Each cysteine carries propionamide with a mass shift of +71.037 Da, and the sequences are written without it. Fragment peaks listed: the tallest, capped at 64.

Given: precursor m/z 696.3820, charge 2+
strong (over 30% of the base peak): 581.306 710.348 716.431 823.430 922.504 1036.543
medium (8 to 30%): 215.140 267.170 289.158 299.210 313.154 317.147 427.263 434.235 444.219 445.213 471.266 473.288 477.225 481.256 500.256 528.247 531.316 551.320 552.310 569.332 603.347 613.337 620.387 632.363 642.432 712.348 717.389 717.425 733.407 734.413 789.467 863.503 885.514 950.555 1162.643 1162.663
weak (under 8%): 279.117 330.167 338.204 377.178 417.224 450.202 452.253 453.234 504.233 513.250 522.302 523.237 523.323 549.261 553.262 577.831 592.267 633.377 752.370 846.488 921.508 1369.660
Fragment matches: 434.235 = y4 | 581.306 = y5 | 710.348 = y6 | 823.430 = y7 | 922.504 = y8 | 1036.543 = y9 | 569.332 = b5 | 338.204 = b3-18 | 452.253 = b4-18 | 453.234 = b4-17 | 551.320 = b5-18 | 552.310 = b5-17 | 215.140 = a2
ID: ELLNVLEFTSAR
Match confidence: high
Other possibilities: none
Calculated monoisotopic mass: 1390.7456 Da
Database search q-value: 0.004
From protein: Phospholipid-transporting ATPase IA (ATP8A1, Q9Y2Q0)
Position in protein: 542-553
Protein's organism: Homo sapiens
Order taken from the database: E1-L3, T9-R12

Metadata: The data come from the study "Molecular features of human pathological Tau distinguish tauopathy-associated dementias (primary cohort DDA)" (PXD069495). The sample was obtained from Homo sapiens. Sample details: material: cerebral cortex; clinical group: Alzheimer disease; extract: sarkosyl-insoluble fraction. Enzyme used for proteolysis: trypsin. The instrument in this experiment was timsTOF Pro.